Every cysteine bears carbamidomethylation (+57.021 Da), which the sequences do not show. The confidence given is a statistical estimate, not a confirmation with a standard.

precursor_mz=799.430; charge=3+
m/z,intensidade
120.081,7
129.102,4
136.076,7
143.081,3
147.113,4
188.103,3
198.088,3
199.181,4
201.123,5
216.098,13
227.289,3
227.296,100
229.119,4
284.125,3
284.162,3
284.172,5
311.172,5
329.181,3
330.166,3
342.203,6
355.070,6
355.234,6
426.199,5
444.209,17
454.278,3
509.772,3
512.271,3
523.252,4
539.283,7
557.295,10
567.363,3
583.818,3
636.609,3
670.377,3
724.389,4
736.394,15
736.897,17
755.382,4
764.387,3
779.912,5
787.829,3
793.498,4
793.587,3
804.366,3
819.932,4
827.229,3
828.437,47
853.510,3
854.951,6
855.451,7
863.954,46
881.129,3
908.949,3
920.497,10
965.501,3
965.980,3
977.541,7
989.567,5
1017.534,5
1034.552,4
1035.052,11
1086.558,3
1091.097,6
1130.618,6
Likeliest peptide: NTLDLIAPSPADAQHWVLGLHK
Certainty: firm, 99%
Other possibilities: nothing close
Mods: none | Calculated mass: 2395.2648 Da | Cleavages seen: 13 of 21 | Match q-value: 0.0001 | Protein: 1-phosphatidylinositol 4,5-bisphosphate phosphodiesterase delta-1 (PLCD1, P51178) | Location: 106-127 | Taxon: Homo sapiens | Stretches of unproven order: N1-T2, P10-Q14, H15-V17, G19-L20
Fragment assignments: 147.113 (y1); 284.172 (y2); 454.278 (y4); 567.363 (y5); 989.567 (y8); 736.394 (y13++); 779.912 (y14++); 828.437 (y15++); 863.954 (y16++); 920.497 (y17++); 1034.552 (y19++); 1091.097 (y20++); 216.098 (b2); 329.181 (b3); 444.209 (b4); 557.295 (b5); 670.377 (b6); 129.102 (y1-H2O); 854.951 (y16-H2O++); 198.088 (b2-H2O); 311.172 (b3-H2O); 426.199 (b4-H2O); 539.283 (b5-H2O); 724.389 (b7-NH3); 188.103 (a2); 201.123 (int. LD-CO); 229.119 (int. LD); 284.125 (int. PAD); 330.166 (int. TLD); 342.203 (int. LDL); 736.897 (y13++ M+1); 855.451 (y16-H2O++ M+1)

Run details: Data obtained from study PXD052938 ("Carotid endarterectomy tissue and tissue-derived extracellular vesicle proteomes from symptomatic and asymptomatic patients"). Sample source (organism): Homo sapiens. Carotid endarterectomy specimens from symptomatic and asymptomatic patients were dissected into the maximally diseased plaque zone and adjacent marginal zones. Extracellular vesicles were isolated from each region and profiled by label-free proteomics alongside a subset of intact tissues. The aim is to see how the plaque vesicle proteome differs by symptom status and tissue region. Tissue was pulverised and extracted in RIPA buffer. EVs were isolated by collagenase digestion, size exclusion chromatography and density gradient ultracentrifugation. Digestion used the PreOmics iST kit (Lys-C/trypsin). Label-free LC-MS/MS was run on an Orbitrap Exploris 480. enzyme=trypsin. Note that the data were acquired on Orbitrap Exploris 480 with HCD fragmentation.